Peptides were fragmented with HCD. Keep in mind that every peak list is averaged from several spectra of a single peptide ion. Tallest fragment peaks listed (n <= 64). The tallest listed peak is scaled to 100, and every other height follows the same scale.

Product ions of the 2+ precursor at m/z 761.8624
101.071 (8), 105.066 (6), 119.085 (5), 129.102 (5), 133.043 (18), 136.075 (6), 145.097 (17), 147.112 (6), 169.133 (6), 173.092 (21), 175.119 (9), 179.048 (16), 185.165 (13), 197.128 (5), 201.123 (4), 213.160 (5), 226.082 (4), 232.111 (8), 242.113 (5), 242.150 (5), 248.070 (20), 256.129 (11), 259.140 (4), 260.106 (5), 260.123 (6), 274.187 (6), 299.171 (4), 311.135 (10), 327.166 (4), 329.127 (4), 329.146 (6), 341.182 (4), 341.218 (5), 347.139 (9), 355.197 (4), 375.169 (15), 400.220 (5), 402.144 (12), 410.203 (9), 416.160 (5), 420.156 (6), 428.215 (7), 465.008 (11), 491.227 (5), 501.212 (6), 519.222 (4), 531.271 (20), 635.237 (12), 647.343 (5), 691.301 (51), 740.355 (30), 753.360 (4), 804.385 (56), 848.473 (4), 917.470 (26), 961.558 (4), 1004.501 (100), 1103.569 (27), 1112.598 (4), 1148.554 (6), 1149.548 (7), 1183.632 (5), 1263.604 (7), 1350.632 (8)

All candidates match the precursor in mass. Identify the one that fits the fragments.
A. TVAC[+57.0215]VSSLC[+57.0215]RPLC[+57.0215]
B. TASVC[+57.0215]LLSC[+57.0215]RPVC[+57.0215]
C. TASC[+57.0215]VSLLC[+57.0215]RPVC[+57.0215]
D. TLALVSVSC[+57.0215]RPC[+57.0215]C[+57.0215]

Which one? C, TASC[+57.0215]VSLLC[+57.0215]RPVC[+57.0215].

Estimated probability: 0.99
Fragment matches:
ion	m/z
y8	1004.501
y6	804.385
y5	691.301
y9	1103.569
y7	917.470
b2	173.092
internal SC[+57.0215]	248.070
y4	531.271
immonium C(cam)	133.043
a2	145.097
y1	179.048
y3	375.169
b4-H2O	402.144
internal SC[+57.0215]V	347.139
y11	1350.632
y10	1263.604
b10 isotope	1149.548
b3	260.123
b4	420.156
b10	1148.554
b5-H2O	501.212
internal PV-CO	169.133
a5	491.227
y2-H2O	260.106
internal PV	197.128
b3-H2O	242.113
b5	519.222
internal SL	201.123
internal SC[+57.0215]V-H2O	329.127